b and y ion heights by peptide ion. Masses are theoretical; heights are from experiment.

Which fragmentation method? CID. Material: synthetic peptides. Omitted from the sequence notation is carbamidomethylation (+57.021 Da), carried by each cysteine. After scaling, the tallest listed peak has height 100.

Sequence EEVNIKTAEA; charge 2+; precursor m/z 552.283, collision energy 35
219.0975, 8 [y2]
259.0925, 8 [b2]
260.1423, 3 [y5²⁺]
290.1347, 3 [y3]
358.1609, 5 [b3]
373.7058, 3 [y7²⁺]
391.1823, 9 [y4]
423.2400, 10 [y8²⁺]
443.2375, 2 [b8²⁺]
472.2038, 3 [b4]
487.7613, 6 [y9²⁺]
507.7588, 23 [b9²⁺]
519.2773, 100 [y5]
585.2878, 19 [b5]
632.3614, 16 [y6]
713.3828, 3 [b6]
746.4043, 25 [y7]
814.4305, 2 [b7]
845.4727, 18 [y8]
885.4677, 8 [b8]
974.5153, 1 [y9]
1014.5102, 2 [b9]

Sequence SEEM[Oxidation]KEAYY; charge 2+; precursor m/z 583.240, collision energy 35
182.0812, 27 [y1]
217.0819, 9 [b2]
345.1445, 37 [y2]
346.1245, 10 [b3]
411.1709, 4 [b7²⁺]
416.1816, 3 [y3]
475.2022, 27 [y7²⁺]
493.1599, 73 [b4]
539.7235, 3 [y8²⁺]
545.2242, 3 [y4]
621.2549, 5 [b5]
673.3192, 9 [y5]
750.2974, 18 [b6]
820.3546, 11 [y6]
821.3345, 58 [b7]
949.3972, 20 [y7]
984.3979, 100 [b8]

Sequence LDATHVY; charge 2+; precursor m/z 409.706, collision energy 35
182.0812, 3 [y1]
229.1183, 37 [b2]
319.1689, 4 [b6²⁺]
401.2031, 100 [b4]
590.2933, 68 [y5]
637.3304, 3 [b6]
705.3203, 11 [y6]